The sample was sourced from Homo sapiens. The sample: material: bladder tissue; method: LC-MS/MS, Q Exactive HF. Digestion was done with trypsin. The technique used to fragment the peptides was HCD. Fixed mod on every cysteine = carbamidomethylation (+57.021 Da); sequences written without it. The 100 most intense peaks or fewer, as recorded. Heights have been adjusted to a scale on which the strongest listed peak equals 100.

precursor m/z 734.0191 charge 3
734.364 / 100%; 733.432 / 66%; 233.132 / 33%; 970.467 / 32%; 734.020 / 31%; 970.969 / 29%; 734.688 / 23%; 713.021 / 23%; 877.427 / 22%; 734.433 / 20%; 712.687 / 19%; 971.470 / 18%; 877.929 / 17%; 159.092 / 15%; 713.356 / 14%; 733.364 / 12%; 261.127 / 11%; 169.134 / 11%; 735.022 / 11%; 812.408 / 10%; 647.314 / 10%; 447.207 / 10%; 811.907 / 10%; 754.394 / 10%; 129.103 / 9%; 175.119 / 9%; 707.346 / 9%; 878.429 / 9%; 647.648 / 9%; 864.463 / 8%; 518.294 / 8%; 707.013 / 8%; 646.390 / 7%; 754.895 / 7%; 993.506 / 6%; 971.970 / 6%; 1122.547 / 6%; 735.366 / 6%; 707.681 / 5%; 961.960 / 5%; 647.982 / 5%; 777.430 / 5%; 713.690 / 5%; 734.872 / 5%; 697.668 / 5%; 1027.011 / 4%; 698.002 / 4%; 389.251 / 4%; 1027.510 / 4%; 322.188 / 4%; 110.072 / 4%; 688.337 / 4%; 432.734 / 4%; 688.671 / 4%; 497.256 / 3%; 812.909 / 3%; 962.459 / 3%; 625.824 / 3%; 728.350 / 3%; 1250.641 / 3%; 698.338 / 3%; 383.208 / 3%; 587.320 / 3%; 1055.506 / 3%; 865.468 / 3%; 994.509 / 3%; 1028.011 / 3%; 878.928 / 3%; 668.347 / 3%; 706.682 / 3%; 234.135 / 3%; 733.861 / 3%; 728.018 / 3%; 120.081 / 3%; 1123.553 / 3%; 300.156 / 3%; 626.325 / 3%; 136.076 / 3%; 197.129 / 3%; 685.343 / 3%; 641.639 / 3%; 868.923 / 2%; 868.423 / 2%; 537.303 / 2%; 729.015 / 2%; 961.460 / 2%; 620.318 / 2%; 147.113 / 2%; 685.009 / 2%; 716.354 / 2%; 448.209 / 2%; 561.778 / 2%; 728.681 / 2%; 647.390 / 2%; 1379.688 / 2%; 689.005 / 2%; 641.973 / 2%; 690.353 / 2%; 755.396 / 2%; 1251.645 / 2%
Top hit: M[Oxidation]LWMDKEKEESMKETLR
Match probability: 99%
Lower-ranked matches: none
Modifications: oxidation on M1
Formula: C93H154N24O31S3
Calculated monoisotopic mass: 2199.0374 Da
Error: -0.9 ppm
Backbone bonds with an ion: 15 of 16
Interpreted peaks:
159.09	W immonium
175.12	y1
197.13	b2-CH4SO
233.13	a2
234.14	a2 iso1
261.13	b2
383.21	b3-CH4SO
389.25	y3
432.73	y7²⁺
447.21	b3
448.21	b3 iso1
497.26	y8²⁺
518.29	y4
561.78	y9²⁺
625.82	y10²⁺
626.33	y10²⁺ iso1
646.39	y5
647.31	y15³⁺
647.39	y5 iso1
647.65	y15³⁺ iso1
647.98	y15³⁺ iso2
685.01	y16³⁺
685.34	y16³⁺ iso1
690.35	y11²⁺
712.69	parent-CH4SO³⁺
713.02	parent-CH4SO³⁺ iso1
713.36	parent-CH4SO³⁺ iso2
713.69	parent-CH4SO³⁺ iso3
728.02	parent-H2O³⁺
728.35	parent-H2O³⁺ iso1
728.68	parent-H2O³⁺ iso2
729.02	parent-H2O³⁺ iso3
734.02	parent³⁺
754.39	y12²⁺
754.90	y12²⁺ iso1
755.40	y12²⁺ iso2
777.43	y6
811.91	y13²⁺
812.41	y13²⁺ iso1
812.91	y13²⁺ iso2
864.46	y7
865.47	y7 iso1
868.42	y14-H2O²⁺
868.92	y14-H2O²⁺ iso1
877.43	y14²⁺
877.93	y14²⁺ iso1
878.43	y14²⁺ iso2
878.93	y14²⁺ iso3
961.46	y15-H2O²⁺
961.96	y15-NH3²⁺
962.46	y15-NH3²⁺ iso1
970.47	y15²⁺
970.97	y15²⁺ iso1
971.47	y15²⁺ iso2
971.97	y15²⁺ iso3
993.51	y8
994.51	y8 iso1
1027.01	y16²⁺
1027.51	y16²⁺ iso1
1028.01	y16²⁺ iso2
1122.55	y9
1123.55	y9 iso1
1250.64	y10
1251.65	y10 iso1
1379.69	y11